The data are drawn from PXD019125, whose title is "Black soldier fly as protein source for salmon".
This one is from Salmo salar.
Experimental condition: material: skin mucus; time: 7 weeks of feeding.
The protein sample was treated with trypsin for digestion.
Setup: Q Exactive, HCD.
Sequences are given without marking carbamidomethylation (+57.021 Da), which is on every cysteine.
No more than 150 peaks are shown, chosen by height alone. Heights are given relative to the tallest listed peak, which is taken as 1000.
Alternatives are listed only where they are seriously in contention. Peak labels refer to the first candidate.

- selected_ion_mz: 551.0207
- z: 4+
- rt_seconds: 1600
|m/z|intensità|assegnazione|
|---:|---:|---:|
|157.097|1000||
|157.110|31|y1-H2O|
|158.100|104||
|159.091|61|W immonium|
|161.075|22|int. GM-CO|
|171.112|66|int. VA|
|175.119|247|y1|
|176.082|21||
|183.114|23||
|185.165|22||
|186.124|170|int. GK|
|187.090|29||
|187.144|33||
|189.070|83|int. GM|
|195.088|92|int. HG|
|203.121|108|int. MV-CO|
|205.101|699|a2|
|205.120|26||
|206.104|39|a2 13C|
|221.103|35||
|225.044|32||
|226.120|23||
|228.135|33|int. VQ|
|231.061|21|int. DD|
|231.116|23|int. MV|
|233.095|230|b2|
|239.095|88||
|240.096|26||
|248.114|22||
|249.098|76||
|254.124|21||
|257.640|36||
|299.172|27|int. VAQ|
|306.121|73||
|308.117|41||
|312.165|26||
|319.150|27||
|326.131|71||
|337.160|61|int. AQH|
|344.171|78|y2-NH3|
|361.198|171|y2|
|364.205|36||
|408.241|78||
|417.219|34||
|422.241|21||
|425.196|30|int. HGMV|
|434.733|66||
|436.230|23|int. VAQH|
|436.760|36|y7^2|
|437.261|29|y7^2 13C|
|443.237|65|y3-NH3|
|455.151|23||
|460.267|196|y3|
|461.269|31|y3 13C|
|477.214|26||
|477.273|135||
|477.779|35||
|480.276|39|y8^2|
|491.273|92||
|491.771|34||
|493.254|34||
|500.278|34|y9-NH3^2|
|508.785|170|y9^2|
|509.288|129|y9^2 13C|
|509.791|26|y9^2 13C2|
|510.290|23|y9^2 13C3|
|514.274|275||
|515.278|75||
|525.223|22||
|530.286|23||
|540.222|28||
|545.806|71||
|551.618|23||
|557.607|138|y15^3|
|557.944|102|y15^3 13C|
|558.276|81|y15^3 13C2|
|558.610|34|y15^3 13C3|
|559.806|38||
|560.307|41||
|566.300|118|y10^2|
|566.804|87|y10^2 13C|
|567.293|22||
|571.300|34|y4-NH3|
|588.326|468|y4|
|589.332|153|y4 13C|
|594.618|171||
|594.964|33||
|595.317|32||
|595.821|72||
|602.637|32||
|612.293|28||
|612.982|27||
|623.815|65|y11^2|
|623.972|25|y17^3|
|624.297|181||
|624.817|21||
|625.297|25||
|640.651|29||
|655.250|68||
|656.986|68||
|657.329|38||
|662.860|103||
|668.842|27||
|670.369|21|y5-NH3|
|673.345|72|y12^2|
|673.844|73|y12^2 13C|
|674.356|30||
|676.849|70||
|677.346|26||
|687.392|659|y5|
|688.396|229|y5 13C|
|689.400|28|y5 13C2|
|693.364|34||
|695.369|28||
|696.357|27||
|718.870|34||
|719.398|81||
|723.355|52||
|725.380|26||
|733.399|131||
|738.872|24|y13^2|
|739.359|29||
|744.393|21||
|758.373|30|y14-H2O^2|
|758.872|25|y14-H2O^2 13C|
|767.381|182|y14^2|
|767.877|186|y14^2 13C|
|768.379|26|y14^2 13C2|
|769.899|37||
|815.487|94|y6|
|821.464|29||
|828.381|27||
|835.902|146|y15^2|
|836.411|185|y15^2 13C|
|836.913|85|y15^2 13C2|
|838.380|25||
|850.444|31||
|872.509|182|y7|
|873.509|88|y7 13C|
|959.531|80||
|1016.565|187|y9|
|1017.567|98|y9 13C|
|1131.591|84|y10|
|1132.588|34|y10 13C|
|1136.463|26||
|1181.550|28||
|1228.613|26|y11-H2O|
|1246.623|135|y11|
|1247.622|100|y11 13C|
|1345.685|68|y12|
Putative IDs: {"TMVAQHGMVDDGSGKVQVWR": "99%"}
Modifications: none
Precursor mass error: +0.9 ppm
Matched intensity: 60%
From protein: Gelsolin (LOC106584171, A0A1S3PAL0)
Organism: Salmo salar
Observed mass: 2200.054 Da